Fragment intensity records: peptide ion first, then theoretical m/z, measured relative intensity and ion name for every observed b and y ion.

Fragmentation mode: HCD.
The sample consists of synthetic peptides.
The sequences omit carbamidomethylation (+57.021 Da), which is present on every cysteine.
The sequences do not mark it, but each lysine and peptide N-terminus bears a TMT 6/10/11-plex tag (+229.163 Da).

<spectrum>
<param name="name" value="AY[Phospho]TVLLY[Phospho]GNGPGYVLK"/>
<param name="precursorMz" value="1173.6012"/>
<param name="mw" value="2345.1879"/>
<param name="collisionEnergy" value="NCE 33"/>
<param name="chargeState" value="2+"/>
<mass>376.276 1133.652 489.360 857.437 744.353 970.521 962.587 905.566 588.428 544.237 645.285 1376.681 301.207 1213.551 1384.615 1076.630 1489.765 751.492 1441.637 1602.849</mass>
<rel>100 92 55 48 42 38 28 27 23 20 20 20 18 14 13 12 11 8 7 7</rel>
<label>"y1" "y9" "y2" "b5" "b4" "b6" "y7" "y6" "y3" "b2" "b3" "y10" "b1" "b7" "b9" "y8" "y11" "y4" "b10" "y12"</label>
</spectrum>

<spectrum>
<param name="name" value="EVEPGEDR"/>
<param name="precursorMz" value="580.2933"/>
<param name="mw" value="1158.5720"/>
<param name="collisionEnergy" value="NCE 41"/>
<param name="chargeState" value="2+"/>
<mass>175.119 573.263 587.324 290.146 359.213 458.281 741.398 801.374 985.468</mass>
<rel>100 75 72 50 45 35 16 16 8</rel>
<label>"y1" "y5" "b3" "y2" "b1" "b2" "b5" "y7" "b7"</label>
</spectrum>

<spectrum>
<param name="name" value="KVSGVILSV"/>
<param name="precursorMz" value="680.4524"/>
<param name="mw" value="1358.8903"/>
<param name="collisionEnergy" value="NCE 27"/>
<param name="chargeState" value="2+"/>
<mass>578.397 521.855 621.913 465.313 205.118 318.202 929.618 1042.703 587.428</mass>
<rel>100 67 45 16 8 4 2 2 1</rel>
<label>"b7++" "b6++" "b8++" "b5++" "y2" "y3" "b5" "b6" "b1"</label>
</spectrum>

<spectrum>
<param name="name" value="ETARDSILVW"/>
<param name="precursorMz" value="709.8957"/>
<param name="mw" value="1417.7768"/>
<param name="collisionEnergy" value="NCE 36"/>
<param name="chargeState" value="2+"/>
<mass>558.317 607.851 501.775 401.716 205.097 617.366 445.232 1115.626 304.166 1002.542 1060.579 359.213 1214.694 531.298 889.458 959.531 460.260 687.399 802.426 888.494</mass>
<rel>100 52 30 27 24 23 21 19 11 10 10 8 6 5 5 4 3 3 3 1</rel>
<label>"b8++" "b9++" "b7++" "b5++" "y1" "y5" "b6++" "b8" "y2" "b7" "y9" "b1" "b9" "b3" "b6" "y8" "b2" "b4" "b5" "y7"</label>
</spectrum>

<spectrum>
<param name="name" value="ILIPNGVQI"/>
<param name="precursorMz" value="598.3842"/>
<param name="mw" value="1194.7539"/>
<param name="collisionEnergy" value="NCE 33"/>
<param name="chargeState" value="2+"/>
<mass>569.422 837.540 936.608 456.338 260.160 343.254 780.518 627.346 132.102 1064.667</mass>
<rel>100 44 26 20 18 8 6 4 2 1</rel>
<label>"b3" "b6" "b7" "b2" "y2" "b1" "b5" "y6" "y1" "b8"</label>
</spectrum>

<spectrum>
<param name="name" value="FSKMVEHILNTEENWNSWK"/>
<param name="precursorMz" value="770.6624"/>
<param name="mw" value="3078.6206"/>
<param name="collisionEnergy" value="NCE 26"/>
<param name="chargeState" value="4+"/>
<mass>649.387 659.373 376.276 763.430 562.355 1066.067 711.047 715.915 673.032 772.457 590.844 439.918 829.479 1009.045 553.322 630.018 944.524 477.613 949.509 587.004 515.307 811.088 880.003 1063.552 526.322 840.098 1180.680 1192.595 476.788 1317.739 281.681 325.197 1051.637 1159.106 1216.128 377.239 464.271 475.258</mass>
<rel>100 95 92 89 75 66 62 61 52 44 41 34 34 33 28 26 21 20 20 16 11 11 10 10 8 8 8 7 5 5 3 3 3 3 3 2 2 2</rel>
<label>"y3" "b7++" "y1" "y4" "y2" "b14++" "b14+++" "b8++" "b13+++" "b9++" "b6++" "b7+++" "b10++" "b13++" "b10+++" "b12+++" "b12++" "b8+++" "y5" "b11+++" "b9+++" "b16+++" "b11++" "y6" "b5++" "b17+++" "b6" "y7" "b4++" "b7" "y2++" "y3++" "b5" "b15++" "b16++" "b1" "b2" "y5++"</label>
</spectrum>

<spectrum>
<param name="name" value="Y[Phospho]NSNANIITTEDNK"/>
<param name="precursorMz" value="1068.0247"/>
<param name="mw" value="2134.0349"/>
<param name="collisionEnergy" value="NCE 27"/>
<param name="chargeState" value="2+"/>
<mass>490.319 936.484 1049.568 1086.482 1199.566 376.276 605.346 835.436 1645.731 473.200 973.398 859.355 734.388 788.318 587.243 1276.695 674.275 1162.652 1300.614 1347.732 1530.704 1548.807</mass>
<rel>100 48 32 29 27 23 21 20 20 17 13 12 11 11 9 9 6 6 4 4 3 3</rel>
<label>"y2" "y6" "y7" "b7" "b8" "y1" "y3" "y5" "b12" "b1" "b6" "b5" "y4" "b4" "b2" "y9" "b3" "y8" "b9" "y10" "b11" "y12"</label>
</spectrum>